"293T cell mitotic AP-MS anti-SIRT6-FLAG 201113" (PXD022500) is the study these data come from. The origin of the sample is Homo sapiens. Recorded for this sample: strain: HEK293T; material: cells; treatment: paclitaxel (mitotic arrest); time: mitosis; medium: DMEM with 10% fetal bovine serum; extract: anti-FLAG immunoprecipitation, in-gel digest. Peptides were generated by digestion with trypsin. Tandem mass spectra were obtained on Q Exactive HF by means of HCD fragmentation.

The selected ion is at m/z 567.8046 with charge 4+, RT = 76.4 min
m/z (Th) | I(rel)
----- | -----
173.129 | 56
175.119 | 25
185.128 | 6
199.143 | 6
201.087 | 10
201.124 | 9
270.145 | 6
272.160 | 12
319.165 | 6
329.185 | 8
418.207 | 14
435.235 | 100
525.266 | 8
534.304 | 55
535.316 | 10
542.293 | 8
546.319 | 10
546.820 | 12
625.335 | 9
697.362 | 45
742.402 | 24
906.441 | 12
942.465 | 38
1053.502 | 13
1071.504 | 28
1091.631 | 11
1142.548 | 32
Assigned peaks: 173.129 a(2), 175.119 y(1), 185.128 int(AL), 201.087 int(AE), 201.124 b(2), 270.145 b(3)-H2O, 272.160 int(LSA), 418.207 y(3)-NH3, 435.235 y(3), 534.304 y(4), 625.335 b(7)-H2O, 697.362 y(5), 742.402 b(8), 942.465 y(8), 1053.502 y(9)-H2O, 1071.504 y(9), 1142.548 y(10)
Leading candidate: SLSALGNVISALAEGSTYVPYR
Confidence in the match: 0.90
Modifications: none; Formula: C101H162N26O33; Calculated monoisotopic mass: 2267.1798 Da; Error: +4.2 ppm; Backbone bonds with an ion: 9 of 21; Taxon: Homo sapiens; Residues the ladder does not order: S1-L2, S3-V8, I9-L12, G15-T17, P20-Y21